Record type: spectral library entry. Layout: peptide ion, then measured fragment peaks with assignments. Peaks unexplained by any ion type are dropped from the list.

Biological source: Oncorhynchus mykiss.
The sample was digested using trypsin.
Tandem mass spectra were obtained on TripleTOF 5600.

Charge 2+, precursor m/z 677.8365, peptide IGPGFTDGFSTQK
212.1054 / 11.93 GPG internal
257.1608 / 11.93 y(2)-H2O
393.1791 / 24.15 GFST internal
463.2529 / 32.69 y(4)
592.7812 / 60.40 y(11)²⁺
593.2937 / 14.72 y(5)-NH3
621.2924 / 15.04 y(12)²⁺
667.3471 / 57.32 y(6)
782.3640 / 58.15 y(7)
883.4189 / 100.00 y(8)
1087.5171 / 63.04 y(10)
1184.5459 / 17.98 y(11)
1223.5680 / 8.84 y(12)-H2O
1241.5933 / 30.05 y(12)
Chance of being right: 99%

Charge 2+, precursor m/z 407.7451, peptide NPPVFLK
260.2005 / 3.91 y(2)
294.1800 / 2.64 PPV internal
302.1970 / 11.78 y(5)²⁺
344.1959 / 11.76 PVF internal
350.7231 / 11.84 y(6)²⁺
399.2356 / 5.59 precursor-NH3²⁺
457.2821 / 2.75 PVFL internal
506.3371 / 9.89 y(4)
603.3833 / 100.00 y(5)
668.3864 / 1.65 b(6)
700.4347 / 8.95 y(6)
Chance of being right: 95%

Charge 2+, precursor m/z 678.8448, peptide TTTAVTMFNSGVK
233.0931 / 14.66 TM internal
286.1413 / 17.57 b(3)-H2O
303.2048 / 8.71 y(3)
304.1474 / 8.71 b(3)
357.1788 / 32.54 b(4)-H2O
375.1846 / 14.51 b(4)
390.2321 / 23.38 y(4)
504.2876 / 44.14 y(5)
568.7977 / 11.61 y(11)-H2O²⁺
651.3440 / 53.47 y(6)
782.3849 / 55.91 y(7)
883.4423 / 100.00 y(8)
965.4853 / 11.61 y(9)-NH3
982.5025 / 67.97 y(9)
1053.5474 / 25.73 y(10)
1154.5948 / 58.50 y(11)
Chance of being right: 99%